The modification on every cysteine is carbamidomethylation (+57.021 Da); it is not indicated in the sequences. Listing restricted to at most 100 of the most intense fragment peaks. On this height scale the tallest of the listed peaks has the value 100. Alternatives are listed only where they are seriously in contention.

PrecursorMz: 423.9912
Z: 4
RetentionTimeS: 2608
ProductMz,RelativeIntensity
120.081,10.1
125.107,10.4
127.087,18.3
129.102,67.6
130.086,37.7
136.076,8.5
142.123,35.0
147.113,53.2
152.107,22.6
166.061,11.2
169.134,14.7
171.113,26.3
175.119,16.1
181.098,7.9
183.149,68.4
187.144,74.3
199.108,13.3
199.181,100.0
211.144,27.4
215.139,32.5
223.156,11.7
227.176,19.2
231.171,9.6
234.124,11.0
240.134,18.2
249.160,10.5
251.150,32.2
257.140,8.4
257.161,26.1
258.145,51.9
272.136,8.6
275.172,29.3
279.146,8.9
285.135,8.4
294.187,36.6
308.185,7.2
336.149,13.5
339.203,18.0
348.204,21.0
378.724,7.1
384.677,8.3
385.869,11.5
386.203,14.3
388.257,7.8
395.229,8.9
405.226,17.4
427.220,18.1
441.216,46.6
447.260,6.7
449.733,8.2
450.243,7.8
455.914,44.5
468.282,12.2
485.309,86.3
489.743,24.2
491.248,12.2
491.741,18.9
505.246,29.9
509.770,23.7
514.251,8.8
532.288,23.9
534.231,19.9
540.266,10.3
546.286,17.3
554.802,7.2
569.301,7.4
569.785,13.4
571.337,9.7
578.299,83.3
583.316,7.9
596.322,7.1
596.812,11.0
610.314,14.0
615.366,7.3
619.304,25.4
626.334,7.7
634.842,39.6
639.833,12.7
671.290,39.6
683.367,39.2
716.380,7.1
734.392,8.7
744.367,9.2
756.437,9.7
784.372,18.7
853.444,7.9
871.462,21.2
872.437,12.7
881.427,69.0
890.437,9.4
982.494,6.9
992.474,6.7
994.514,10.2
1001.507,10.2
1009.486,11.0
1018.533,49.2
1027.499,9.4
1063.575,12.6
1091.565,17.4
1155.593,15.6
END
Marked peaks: a2 (199.181), y4 (485.309), y9^2 (578.299), y1-H2O (129.102), y1 (147.113), y2-NH3 (258.145), y8 (1018.533), y11^3 (455.914), y10^2 (634.842), y11^2 (683.367), y1-NH3 (130.086), y2 (275.172), y2-H2O (257.161), y8^2 (509.770), y7 (871.462), int(PLH) (348.204), int(FDRD) (534.231), b2 (227.176), int(PLQ) (339.203), y9 (1155.593), y9^3+i (386.203), y9-NH3^2 (569.785), y4-NH3 (468.282), y9^3 (385.869), y8-NH3 (1001.507), immonium F (120.081), y6 (756.437), y3 (388.257), y10-NH3^2 (626.334), y6^2 (378.724)
Peptide call: ILTPLHFDRDPLQK
Estimated confidence: 0.99
Chemical formula: C78H125N21O21
Monoisotopic mass: 1691.9359 Da
Share of listed intensity explained: 44%
Taxon: Homo sapiens
Order not shown by the fragments: R9-D10

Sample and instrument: The origin of the sample is Homo sapiens. Conditions of this sample: clinical group: histologically normal; time: adult; material: monocytes; extract: basic reversed-phase peptide fractionation; method: basic reversed-phase fractionation, LTQ Orbitrap Elite; fraction: 05. Fragmentation type: HCD.